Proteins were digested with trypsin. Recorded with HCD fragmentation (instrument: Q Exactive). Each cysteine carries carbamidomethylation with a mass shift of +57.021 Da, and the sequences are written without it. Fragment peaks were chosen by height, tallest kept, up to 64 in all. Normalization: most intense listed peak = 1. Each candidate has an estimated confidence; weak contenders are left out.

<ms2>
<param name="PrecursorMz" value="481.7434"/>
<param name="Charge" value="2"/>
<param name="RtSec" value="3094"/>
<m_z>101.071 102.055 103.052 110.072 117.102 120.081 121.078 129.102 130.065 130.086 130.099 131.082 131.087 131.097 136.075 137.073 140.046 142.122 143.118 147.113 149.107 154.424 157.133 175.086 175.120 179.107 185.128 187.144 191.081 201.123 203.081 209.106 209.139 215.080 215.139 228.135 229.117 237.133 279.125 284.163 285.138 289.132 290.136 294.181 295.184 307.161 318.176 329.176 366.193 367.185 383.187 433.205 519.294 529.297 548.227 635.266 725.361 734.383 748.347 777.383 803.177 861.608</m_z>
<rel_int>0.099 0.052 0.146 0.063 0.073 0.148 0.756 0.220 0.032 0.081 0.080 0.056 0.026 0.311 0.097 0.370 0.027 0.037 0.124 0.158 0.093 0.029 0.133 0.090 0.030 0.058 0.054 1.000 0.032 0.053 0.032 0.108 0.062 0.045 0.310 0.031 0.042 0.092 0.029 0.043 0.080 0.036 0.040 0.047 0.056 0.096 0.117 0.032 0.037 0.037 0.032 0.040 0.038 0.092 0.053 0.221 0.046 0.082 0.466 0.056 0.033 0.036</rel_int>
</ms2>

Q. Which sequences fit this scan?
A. TLLSDDGNK, probability 99%

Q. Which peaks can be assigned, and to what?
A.
ion	m/z
y1 +K	147.11
y3 +GN	318.18
y4 +D	433.21
y5 +D	548.23
y6 +S	635.27
y7 +L	748.35
b2 +TL	215.14
y1-H2O	129.10
y1-NH3	130.09
a2	187.14

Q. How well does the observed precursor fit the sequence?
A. theoretical_mz=481.7431; error=+0.6 ppm.

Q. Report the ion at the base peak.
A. m/z 187.144: a2, the first 2 residues (TL), charge 1+, minus CO.